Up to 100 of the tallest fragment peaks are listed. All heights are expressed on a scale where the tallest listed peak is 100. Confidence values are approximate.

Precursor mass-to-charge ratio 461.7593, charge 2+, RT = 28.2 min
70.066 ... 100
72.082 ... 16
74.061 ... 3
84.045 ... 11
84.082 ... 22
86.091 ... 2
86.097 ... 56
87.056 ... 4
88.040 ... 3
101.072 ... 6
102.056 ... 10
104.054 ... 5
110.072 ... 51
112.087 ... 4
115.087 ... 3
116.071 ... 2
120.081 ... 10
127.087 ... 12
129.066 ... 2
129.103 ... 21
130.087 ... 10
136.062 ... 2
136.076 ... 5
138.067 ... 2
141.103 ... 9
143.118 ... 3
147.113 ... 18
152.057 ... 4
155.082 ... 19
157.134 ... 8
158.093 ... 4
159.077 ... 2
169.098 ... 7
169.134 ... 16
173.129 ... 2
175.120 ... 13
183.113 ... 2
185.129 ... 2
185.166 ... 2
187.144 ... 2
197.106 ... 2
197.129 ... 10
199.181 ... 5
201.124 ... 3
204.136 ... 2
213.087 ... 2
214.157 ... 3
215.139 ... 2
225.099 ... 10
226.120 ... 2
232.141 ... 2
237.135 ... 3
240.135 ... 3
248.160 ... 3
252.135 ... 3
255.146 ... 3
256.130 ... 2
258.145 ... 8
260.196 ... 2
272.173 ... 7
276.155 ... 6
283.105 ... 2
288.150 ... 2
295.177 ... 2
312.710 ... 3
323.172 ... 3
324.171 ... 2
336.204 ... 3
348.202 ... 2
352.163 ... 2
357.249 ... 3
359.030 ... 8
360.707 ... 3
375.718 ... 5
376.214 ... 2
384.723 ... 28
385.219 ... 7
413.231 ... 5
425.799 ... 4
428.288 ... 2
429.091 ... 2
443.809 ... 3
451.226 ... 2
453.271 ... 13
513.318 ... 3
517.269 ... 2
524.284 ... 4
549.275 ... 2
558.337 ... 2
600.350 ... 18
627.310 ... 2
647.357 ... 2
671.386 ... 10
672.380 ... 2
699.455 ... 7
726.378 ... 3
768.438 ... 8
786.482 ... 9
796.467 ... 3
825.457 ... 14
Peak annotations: 175.120 (y1); 272.173 (y2); 513.318 (y4); 600.350 (y5); 671.386 (y6); 768.438 (y7); 384.723 (y7^2+); 825.457 (y8); 413.231 (y8^2+); 155.082 (b2); 252.135 (b3); 323.172 (b4); 158.093 (y1-NH3); 255.146 (y2-NH3); 375.718 (y7-H2O^2+); 127.087 (a2); 295.177 (a4); 141.103 (internal PA-CO); 159.077 (internal AS); 169.098 (internal PA); 226.120 (internal GPA); 256.130 (internal PAS); 70.066 (Imm-P); 84.045 (Imm-Q-NH3); 86.097 (Imm-L/I); 101.072 (Imm-Q); 112.087 (Imm-R-NH3)
Candidate: PGPASQLPR - very high, 99%
Modified residues: none
Chemical formula: C40H67N13O12
Monoisotopic mass: 921.5032 Da
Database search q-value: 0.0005
Source protein: 28S rRNA (cytosine-C(5))-methyltransferase (NSUN5, Q96P11)
Protein's organism: Homo sapiens
Order not shown by the fragments: Q6-L7

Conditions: The sample derives from Homo sapiens. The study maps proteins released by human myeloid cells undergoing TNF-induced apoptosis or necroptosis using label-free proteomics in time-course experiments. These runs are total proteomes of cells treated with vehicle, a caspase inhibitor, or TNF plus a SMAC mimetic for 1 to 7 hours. The sample: treatment: vehicle (DMSO); time: 7 h; method: label-free. The proteins were cleaved with trypsin. Fragmentation was carried out by HCD.